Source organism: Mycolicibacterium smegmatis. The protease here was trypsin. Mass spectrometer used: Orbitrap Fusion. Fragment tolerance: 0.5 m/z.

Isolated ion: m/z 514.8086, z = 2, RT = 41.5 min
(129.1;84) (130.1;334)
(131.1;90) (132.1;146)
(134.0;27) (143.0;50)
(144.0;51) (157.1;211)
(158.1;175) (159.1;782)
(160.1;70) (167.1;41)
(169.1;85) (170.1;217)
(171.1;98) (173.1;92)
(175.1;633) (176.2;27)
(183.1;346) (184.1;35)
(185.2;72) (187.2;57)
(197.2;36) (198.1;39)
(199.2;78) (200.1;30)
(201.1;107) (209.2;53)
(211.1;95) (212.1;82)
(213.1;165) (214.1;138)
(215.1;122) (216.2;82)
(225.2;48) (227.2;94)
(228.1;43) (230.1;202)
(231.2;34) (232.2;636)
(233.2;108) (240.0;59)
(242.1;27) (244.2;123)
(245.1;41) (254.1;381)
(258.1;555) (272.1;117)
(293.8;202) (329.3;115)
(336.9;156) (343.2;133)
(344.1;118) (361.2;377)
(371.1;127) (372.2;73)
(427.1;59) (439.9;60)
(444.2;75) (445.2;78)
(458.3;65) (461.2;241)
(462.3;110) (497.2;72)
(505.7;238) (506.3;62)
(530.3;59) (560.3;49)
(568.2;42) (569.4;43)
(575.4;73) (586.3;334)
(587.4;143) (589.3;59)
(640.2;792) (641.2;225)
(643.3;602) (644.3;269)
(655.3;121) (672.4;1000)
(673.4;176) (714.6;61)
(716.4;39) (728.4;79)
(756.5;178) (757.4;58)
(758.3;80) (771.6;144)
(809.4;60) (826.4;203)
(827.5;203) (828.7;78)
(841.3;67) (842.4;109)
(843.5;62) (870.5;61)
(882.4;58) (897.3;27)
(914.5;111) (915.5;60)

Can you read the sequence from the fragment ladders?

At charge 2+, a precursor m/z of 514.8086 gives a neutral mass of 1027.603 Da.

The y ladder begins at 19.018 (water plus a proton) and is read from the C-terminus:
y1 175.1: +156.1 = R
y(n) 361.2: +186.1 = a gap (could be W, or A + D, or E + G, or S + V, in either order)
y(n) 462.3: +101.1 = T
y(n) 575.4: +113.1 = L/I
y(n) 672.4: +97.0 = P
y(n) 771.6: +99.2 = V
y(n) 870.5: +98.9 = V
Remainder from the last y ion to MH+: 158.1 = a gap (could be A + S, or G + T, in either order)

b ions read from the N-terminal end; the starting point is a proton (1.007):
b2 159.1: +158.1 = a gap (could be A + S, or G + T, in either order)
b3 258.1: +99.0 = V

Result: [gap 158.1]VVPLT[gap 186.1]R, incomplete where a mass is shown. L stands for leucine or isoleucine, which have the same mass.

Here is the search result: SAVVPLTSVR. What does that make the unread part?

158.1 Da is SA, whose residues add up to 158.069.
186.1 Da is SV, whose residues add up to 186.100.
Calculated mass 1027.603 Da; observed 1027.603 Da.

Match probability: 99%
Matched peaks: 672.4: y6, 159.1: b2, 175.1: y1, 258.1: b3, 361.2: y3, 505.7: parent-H2O++, 157.1: y1-H2O, 230.1: a3, 673.4: y6 isotope, 336.9: y6++, 771.6: y7, 343.2: y3-H2O, 329.3: a4, 462.3: y4, 575.4: y5, 870.5: y8